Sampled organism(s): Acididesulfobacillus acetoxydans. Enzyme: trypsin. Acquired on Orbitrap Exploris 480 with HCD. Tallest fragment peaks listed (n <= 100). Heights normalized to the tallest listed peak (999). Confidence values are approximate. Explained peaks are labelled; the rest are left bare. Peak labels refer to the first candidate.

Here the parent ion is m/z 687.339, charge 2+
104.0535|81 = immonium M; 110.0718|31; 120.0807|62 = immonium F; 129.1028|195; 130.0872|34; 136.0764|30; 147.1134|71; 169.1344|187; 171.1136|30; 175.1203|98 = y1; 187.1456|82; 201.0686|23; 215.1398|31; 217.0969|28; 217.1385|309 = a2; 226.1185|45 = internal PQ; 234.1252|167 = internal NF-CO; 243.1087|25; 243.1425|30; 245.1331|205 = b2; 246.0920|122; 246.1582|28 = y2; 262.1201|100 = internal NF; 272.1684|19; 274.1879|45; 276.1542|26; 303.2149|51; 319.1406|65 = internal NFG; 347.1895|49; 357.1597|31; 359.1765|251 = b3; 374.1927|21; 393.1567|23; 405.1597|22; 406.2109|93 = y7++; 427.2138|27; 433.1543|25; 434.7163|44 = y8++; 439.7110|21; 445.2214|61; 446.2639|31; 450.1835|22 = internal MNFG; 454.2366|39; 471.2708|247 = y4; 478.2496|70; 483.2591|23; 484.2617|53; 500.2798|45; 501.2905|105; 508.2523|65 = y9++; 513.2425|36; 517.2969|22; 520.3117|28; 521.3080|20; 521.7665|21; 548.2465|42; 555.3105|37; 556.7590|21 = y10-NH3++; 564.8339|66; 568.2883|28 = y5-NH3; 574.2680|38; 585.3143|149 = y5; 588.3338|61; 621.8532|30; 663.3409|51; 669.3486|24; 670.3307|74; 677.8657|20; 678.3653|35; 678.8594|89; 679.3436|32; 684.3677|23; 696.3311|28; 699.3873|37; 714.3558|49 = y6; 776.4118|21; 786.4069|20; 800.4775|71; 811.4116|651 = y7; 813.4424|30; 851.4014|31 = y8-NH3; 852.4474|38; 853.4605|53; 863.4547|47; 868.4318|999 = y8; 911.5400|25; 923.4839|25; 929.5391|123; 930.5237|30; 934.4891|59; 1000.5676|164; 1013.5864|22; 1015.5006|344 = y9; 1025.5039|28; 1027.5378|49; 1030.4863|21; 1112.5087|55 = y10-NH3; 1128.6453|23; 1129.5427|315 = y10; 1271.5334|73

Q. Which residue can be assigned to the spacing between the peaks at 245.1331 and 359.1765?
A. For a gap of 114.0434, the match is asparagine (N), with residue mass 114.0429.

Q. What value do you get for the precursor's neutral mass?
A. 1372.663 Da = 2 × (m/z − 1.00728).

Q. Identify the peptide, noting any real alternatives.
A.
* LMNFGPENPQAR (confidence 99%)
Likely co-fragmented peptide: MNKAELVAAVAEK/2 at m/z 687.38, with y1 147.1134, b2 246.0920, y2 276.1542, y4 446.2639, y5 517.2969, b5 574.2680, y6 588.3338, y9 929.5391, y10 1000.5676